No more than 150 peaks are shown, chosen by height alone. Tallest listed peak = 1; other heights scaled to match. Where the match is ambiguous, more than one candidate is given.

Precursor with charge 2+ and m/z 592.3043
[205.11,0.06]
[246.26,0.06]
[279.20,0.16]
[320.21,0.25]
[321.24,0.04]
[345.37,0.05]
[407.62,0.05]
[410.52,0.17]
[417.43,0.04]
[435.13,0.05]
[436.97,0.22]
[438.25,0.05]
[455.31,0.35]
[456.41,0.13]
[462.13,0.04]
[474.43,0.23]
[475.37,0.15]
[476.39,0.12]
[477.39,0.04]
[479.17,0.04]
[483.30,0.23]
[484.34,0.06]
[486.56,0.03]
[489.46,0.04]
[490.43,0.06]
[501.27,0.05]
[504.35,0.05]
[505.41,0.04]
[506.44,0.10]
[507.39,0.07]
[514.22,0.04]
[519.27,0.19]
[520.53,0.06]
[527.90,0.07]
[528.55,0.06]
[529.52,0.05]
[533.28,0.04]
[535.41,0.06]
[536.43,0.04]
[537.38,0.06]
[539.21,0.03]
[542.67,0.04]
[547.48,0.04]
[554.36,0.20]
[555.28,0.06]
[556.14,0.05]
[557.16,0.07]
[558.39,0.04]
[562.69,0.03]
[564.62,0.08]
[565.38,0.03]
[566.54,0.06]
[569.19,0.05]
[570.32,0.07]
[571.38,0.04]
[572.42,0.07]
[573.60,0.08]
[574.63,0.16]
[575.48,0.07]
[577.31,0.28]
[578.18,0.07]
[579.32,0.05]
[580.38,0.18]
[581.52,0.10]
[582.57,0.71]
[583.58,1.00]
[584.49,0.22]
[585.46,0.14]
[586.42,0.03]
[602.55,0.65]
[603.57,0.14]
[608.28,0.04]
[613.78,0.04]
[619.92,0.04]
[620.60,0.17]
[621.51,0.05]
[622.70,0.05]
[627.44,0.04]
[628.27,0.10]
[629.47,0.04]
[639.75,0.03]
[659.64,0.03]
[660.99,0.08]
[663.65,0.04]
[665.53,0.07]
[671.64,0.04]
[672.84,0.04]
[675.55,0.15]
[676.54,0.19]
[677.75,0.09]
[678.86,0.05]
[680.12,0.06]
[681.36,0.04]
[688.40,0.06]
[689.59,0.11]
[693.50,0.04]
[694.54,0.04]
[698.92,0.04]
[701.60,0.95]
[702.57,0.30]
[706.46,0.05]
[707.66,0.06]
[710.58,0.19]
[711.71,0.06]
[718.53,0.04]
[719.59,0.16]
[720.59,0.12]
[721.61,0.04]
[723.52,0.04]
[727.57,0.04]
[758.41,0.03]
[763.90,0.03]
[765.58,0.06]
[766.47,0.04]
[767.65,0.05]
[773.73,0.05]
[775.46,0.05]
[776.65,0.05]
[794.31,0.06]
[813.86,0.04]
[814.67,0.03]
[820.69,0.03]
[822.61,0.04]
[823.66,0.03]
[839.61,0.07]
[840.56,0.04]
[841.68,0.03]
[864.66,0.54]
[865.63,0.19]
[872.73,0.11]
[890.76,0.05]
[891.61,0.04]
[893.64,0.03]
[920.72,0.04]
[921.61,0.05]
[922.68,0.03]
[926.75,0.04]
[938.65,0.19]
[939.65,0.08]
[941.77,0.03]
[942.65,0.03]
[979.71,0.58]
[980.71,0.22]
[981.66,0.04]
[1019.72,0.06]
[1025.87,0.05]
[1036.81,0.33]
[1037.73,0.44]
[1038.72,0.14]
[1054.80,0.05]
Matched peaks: 345.37 (y3 +VVK); 474.43 (y4 +E); 602.55 (y5 +Q); 701.60 (y6 +V); 864.66 (y7 +Y); 979.71 (y8 +D); 1036.81 (y9 +G); 320.21 (b3 +FGD); 483.30 (b4 +Y); 582.57 (b5 +V); 710.58 (b6 +Q); 839.61 (b7 +E); 938.65 (b8 +V); 1037.73 (b9 +V); 693.50 (b6-17); 921.61 (b8-17); 455.31 (a4); 583.58 (parent-18^2); 484.34 (b4 iso1); 603.57 (y5 iso1); 702.57 (y6 iso1); 711.71 (b6 iso1); 840.56 (b7 iso1); 865.63 (y7 iso1); 922.68 (b8-17 iso1); 939.65 (b8 iso1); 980.71 (y8 iso1); 1038.72 (b9 iso1)
Candidate peptides:
1) FGDYVQEVVK [99%]
PTMs: none | Formula: C55H82N12O17 | Share of listed intensity explained: 49% | Cleavages seen: 9 of 9 | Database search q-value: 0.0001 | Neutral mass: 1182.594 Da | Residues the ladder does not order: none

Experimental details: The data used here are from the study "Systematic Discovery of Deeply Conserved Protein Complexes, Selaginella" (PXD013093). The sample derives from Selaginella moellendorffii. The sample: run type: fraction series; material: green tissue; extract: native protein extract, size exclusion chromatography; fraction: SEC fraction 26. Enzymatic digestion was performed using trypsin. The mass spectrometer used for acquisition was Orbitrap Fusion Lumos. The fragment scans are low resolution (about ±0.5 m/z).